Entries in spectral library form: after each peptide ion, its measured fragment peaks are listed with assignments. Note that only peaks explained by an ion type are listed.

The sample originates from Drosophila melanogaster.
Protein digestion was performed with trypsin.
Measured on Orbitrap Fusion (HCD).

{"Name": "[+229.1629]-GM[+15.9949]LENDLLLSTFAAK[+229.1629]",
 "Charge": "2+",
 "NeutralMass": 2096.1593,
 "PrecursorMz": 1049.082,
 "peaks": [[120.08, 4, "Imm-F"], [230.17, 89, "intact tag"], [287.19, 15, "b_1"], [343.16, 3, "int NDL"], [370.23, 12, "b_2-CH4SO"], [376.27, 65, "y_1"], [429.30, 9, "y_2-H2O"], [434.23, 9, "b_2"], [447.31, 43, "y_2"], [483.31, 11, "b_3-CH4SO"], [518.35, 33, "y_3"], [519.31, 3, "a_3"], [612.35, 23, "b_4-CH4SO"], [665.42, 22, "y_4"], [676.35, 3, "b_4"], [726.40, 10, "b_5-CH4SO"], [766.46, 23, "y_5"], [841.42, 86, "b_6-CH4SO"], [853.50, 35, "y_6"], [905.42, 20, "b_6"], [954.51, 31, "b_7-CH4SO"], [966.58, 27, "y_7"], [1017.08, 100, "prec-CH4SO 2+"], [1018.50, 13, "b_7"], [1067.59, 39, "b_8-CH4SO"], [1079.67, 18, "y_8"], [1131.59, 10, "b_8"], [1180.67, 22, "b_9-CH4SO"], [1192.74, 16, "y_9"], [1244.67, 3, "b_9"], [1267.71, 4, "b_10-CH4SO"], [1421.82, 5, "y_11"], [1586.86, 8, "b_13-CH4SO"], [1657.90, 5, "b_14-CH4SO"]]}
How sure: 99%

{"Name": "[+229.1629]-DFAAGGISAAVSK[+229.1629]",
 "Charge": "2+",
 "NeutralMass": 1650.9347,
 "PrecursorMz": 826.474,
 "peaks": [[230.17, 100, "intact tag"], [345.20, 84, "b_1"], [376.27, 54, "y_1"], [445.30, 3, "y_2-H2O"], [463.31, 77, "y_2"], [464.27, 33, "a_2"], [492.26, 60, "b_2"], [535.31, 22, "a_3"], [562.37, 37, "y_3"], [563.30, 80, "b_3"], [606.34, 13, "a_4"], [633.41, 36, "y_4"], [634.34, 48, "b_4"], [691.36, 31, "b_5"], [704.45, 26, "y_5"], [720.39, 4, "a_6"], [748.38, 69, "b_6"], [791.48, 54, "y_6"], [817.47, 12, "prec-H2O 2+"], [833.47, 21, "a_7"], [861.46, 40, "b_7"], [904.56, 10, "y_7"], [920.50, 4, "a_8"], [930.49, 10, "b_8-H2O"], [948.50, 30, "b_8"], [961.59, 15, "y_8"], [991.54, 5, "a_9"], [1001.52, 14, "b_9-H2O"], [1018.61, 39, "y_9"], [1019.53, 28, "b_9"], [1062.58, 4, "a_10"], [1089.64, 29, "y_10"], [1090.57, 43, "b_10"], [1160.68, 17, "y_11"], [1189.64, 19, "b_11"], [1276.67, 6, "b_12"], [1307.75, 14, "y_12"]]}
How sure: 99%

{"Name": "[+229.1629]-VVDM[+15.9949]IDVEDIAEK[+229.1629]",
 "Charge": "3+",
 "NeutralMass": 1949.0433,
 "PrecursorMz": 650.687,
 "peaks": [[187.11, 14, "int VD-CO"], [201.12, 11, "int ID-CO"], [215.10, 5, "int VD"], [227.07, 4, "int ED-H2O"], [229.12, 15, "int ID"], [230.17, 34, "intact tag"], [245.08, 6, "int ED"], [263.07, 3, "int DM[+15.9949]"], [301.24, 5, "a_1"], [329.24, 14, "b_1"], [344.14, 9, "int DVE"], [376.27, 55, "y_1"], [400.31, 3, "a_2"], [428.31, 16, "b_2"], [459.17, 3, "int DVED"], [487.31, 7, "y_2-H2O"], [491.18, 3, "int DM[+15.9949]ID"], [505.32, 64, "y_2"], [543.33, 49, "b_3"], [558.34, 4, "y_3-H2O"], [576.35, 100, "y_3"], [626.37, 11, "b_4-CH4SO"], [689.44, 18, "y_4"], [690.37, 67, "b_4"], [739.45, 4, "b_5-CH4SO"], [775.46, 3, "a_5"], [803.45, 13, "b_5"], [804.46, 26, "y_5"], [854.48, 27, "b_6-CH4SO"], [918.48, 46, "b_6"], [933.51, 12, "y_6"], [953.55, 4, "b_7-CH4SO"], [1017.55, 6, "b_7"], [1032.58, 3, "y_7"], [1147.60, 3, "y_8"], [1197.62, 12, "b_9-CH4SO"], [1198.62, 12, "b_9-CH4SO isotope"], [1261.62, 11, "b_9"], [1262.62, 13, "b_9 isotope"]]}
How sure: 99%

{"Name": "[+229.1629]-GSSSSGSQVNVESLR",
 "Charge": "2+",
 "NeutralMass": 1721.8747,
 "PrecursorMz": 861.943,
 "peaks": [[158.09, 15, "y_1-NH3"], [175.12, 84, "y_1"], [186.12, 9, "int VN-CO"], [214.12, 20, "int VN"], [230.17, 81, "intact tag"], [259.20, 13, "a_1"], [271.18, 15, "y_2-NH3"], [287.19, 29, "b_1"], [288.20, 14, "y_2"], [346.23, 19, "a_2"], [358.21, 12, "y_3-NH3"], [374.22, 30, "b_2"], [375.23, 69, "y_3"], [433.26, 16, "a_3"], [461.25, 25, "b_3"], [504.28, 19, "y_4"], [520.29, 17, "a_4"], [548.29, 30, "b_4"], [603.34, 15, "y_5"], [607.32, 14, "a_5"], [635.32, 26, "b_5"], [692.34, 34, "b_6"], [700.36, 16, "y_6-NH3"], [717.39, 26, "y_6"], [751.38, 13, "a_7"], [761.36, 10, "b_7-H2O"], [779.37, 44, "b_7"], [816.46, 17, "y_7"], [852.94, 46, "prec-H2O 2+"], [879.43, 24, "a_8"], [889.42, 15, "b_8-H2O"], [907.43, 100, "b_8"], [944.51, 11, "y_8"], [978.50, 14, "a_9"], [1006.50, 49, "b_9"], [1031.54, 15, "y_9"], [1088.57, 26, "y_10"], [1120.54, 61, "b_10"], [1175.60, 31, "y_11"], [1219.61, 18, "b_11"], [1262.63, 25, "y_12"], [1348.65, 26, "b_12"], [1349.66, 35, "y_13"], [1435.68, 9, "b_13"], [1436.69, 29, "y_14"]]}
How sure: 99%

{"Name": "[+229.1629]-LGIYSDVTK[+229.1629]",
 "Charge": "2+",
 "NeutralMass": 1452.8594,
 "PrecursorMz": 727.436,
 "peaks": [[136.08, 4, "Imm-Y"], [230.17, 100, "intact tag"], [315.26, 19, "a_1"], [343.25, 22, "b_1"], [372.28, 2, "a_2"], [376.27, 35, "y_1"], [400.27, 33, "b_2"], [477.32, 22, "y_2"], [485.36, 19, "a_3"], [513.36, 28, "b_3"], [576.39, 33, "y_3"], [648.43, 5, "a_4"], [676.42, 14, "b_4"], [691.42, 10, "y_4"], [718.43, 4, "prec-H2O 2+"], [763.45, 6, "b_5"], [778.45, 19, "y_5"], [878.48, 45, "b_6"], [941.51, 26, "y_6"], [977.55, 11, "b_7"], [1054.59, 5, "y_7"], [1078.60, 5, "b_8"], [1111.62, 24, "y_8"]]}
How sure: 99%